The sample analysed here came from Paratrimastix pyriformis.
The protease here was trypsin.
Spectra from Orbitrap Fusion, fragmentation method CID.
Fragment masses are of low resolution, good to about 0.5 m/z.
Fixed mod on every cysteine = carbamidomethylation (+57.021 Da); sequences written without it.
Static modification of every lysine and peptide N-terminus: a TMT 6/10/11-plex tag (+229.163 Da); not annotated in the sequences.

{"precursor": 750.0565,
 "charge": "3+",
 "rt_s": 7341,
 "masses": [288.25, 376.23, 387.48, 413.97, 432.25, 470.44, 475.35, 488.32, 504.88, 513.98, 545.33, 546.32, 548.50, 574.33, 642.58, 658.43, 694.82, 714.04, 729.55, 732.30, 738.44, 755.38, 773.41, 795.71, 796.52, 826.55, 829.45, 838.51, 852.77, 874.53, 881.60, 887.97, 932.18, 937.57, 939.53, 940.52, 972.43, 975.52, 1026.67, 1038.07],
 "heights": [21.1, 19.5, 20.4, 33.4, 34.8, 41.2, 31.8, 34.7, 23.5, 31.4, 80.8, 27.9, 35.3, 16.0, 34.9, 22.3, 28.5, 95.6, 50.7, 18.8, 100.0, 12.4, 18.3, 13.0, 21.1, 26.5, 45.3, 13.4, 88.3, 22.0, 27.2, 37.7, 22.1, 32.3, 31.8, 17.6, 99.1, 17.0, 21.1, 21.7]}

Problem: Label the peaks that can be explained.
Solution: 288.25 = y2 +LR, 488.32 = y4 +TV, 545.33 = y5 +G, 658.43 = y6 +I, 773.41 = y7 +D, 387.48 = y7²⁺, 874.53 = y8 +T, 975.52 = y9 +T, 432.25 = b2 +MA, 755.38 = b5 +PPE, 826.55 = b6 +A, 939.53 = b7 +L, 1026.67 = b8 +S, 738.44 = b12²⁺, 795.71 = b13²⁺ +D, 852.77 = b14²⁺ +I, 548.50 = b9-H2O²⁺, 729.55 = b12-H2O²⁺, 546.32 = y5 isotope, 940.52 = b7 isotope

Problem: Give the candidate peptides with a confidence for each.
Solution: MAPPEALSSCTTDIGTVLR, 0.99

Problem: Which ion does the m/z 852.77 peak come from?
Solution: The ion at m/z 852.77 is b14²⁺, corresponding to the first 14 residues (MAPPEALSSCTTDI), charge 2+.